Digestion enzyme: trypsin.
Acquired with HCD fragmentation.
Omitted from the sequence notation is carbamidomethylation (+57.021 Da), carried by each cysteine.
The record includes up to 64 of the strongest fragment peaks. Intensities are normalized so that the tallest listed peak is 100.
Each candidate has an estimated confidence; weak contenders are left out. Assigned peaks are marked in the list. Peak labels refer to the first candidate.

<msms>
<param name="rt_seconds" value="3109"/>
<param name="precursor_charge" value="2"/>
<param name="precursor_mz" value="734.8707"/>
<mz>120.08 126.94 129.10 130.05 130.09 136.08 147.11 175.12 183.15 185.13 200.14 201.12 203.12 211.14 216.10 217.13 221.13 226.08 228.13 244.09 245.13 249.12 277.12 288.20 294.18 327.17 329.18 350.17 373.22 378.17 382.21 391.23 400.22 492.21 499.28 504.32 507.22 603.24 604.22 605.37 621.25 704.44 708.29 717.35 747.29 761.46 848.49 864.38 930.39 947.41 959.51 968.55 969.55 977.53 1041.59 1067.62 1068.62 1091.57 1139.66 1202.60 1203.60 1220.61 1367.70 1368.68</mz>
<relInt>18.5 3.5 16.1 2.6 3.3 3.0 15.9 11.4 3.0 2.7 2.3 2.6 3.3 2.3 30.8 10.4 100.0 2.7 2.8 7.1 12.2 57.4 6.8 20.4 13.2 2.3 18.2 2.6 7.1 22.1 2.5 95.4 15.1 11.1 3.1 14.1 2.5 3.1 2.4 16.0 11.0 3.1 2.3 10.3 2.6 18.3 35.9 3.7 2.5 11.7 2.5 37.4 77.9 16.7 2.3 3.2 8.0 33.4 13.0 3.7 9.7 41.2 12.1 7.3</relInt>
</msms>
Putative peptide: unassigned
Neutral mass: 1467.727 Da